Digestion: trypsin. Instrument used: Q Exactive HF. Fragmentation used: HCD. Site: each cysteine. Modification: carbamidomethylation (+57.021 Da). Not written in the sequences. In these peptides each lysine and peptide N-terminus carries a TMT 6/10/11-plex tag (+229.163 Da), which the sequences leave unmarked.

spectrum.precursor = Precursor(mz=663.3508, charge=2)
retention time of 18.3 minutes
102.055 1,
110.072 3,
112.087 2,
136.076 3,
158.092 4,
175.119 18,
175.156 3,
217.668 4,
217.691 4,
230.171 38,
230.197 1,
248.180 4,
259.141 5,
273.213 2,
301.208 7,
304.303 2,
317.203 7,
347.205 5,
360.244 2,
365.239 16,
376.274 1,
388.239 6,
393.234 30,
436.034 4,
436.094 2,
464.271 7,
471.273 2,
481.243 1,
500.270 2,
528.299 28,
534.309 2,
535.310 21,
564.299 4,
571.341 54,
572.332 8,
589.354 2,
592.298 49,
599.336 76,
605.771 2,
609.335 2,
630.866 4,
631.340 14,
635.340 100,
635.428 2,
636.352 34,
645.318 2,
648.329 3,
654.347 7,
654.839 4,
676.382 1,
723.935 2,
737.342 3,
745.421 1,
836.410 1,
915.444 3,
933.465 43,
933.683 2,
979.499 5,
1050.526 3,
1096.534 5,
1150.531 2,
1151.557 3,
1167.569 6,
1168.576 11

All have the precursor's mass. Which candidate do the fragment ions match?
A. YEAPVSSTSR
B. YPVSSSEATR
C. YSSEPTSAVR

The peptide is YPVSSSEATR (B). Matched fragment ions of the b and y series: 4 for A, 10 for B and 4 for C.

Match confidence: almost certain
What each peak is: 102.06 [imm(E)]; 112.09 [imm(R-NH3)]; 136.08 [imm(Y)]; 158.09 [y1-NH3]; 175.12 [y1]; 230.17 [tag ion]; 259.14 [y2-NH3]; 347.21 [y3]; 365.24 [a1]; 393.23 [b1]; 571.34 [b3-H2O]; 589.35 [b3]; 654.35 [precursor-H2O 2+]; 654.84 [precursor-NH3 2+]; 676.38 [b4]; 737.34 [y7]; 836.41 [y8]; 915.44 [y9-H2O]; 933.47 [y9]; 979.50 [b7]; 1050.53 [b8]